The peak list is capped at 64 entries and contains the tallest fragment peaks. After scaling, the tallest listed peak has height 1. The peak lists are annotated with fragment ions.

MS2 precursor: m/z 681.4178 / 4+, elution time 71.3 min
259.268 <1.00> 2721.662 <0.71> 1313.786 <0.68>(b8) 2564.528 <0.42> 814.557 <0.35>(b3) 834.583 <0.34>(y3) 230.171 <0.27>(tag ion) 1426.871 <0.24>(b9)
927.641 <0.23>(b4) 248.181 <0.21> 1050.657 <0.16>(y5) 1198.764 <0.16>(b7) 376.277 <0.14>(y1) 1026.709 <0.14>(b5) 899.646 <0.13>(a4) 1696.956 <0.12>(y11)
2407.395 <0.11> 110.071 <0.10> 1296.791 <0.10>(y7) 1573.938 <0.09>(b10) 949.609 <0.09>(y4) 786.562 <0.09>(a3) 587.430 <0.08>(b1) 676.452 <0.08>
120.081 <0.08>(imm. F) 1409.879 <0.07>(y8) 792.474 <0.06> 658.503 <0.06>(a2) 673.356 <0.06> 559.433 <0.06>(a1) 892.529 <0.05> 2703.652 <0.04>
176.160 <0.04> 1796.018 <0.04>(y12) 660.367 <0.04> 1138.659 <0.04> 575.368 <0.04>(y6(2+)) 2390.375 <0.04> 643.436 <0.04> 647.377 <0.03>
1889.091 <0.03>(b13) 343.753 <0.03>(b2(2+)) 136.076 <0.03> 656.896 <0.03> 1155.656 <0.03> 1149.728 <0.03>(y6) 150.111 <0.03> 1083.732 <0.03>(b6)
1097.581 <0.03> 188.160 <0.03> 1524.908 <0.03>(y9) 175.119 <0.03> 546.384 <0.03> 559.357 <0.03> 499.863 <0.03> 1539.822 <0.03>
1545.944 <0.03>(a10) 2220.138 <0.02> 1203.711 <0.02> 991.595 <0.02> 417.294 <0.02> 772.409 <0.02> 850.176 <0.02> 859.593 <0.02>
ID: (+229.16)-K(+229.16)VQLVGDDLFVTN(+0.98)TK(+229.16)K(+229.16), confident, 99%
Molecular formula: C113[13C]16H216N24[15N]4O34
Calculated mass: 2721.6452 Da
Mass error: -1.1 ppm
Bond coverage: 14 of 15
Protein match: Enolase (eno, P37869)
Organism: Bacillus subtilis
Neutral mass: 2721.642 Da

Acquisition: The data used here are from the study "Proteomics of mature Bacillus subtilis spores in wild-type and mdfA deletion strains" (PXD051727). The sample derives from Bacillus subtilis PY79. Conditions of this sample: strain: PY79; material: mature spores; extract: high pH reversed-phase peptide fraction; fraction: 6. Protease for the digest: trypsin. Spectrometer: Orbitrap Fusion.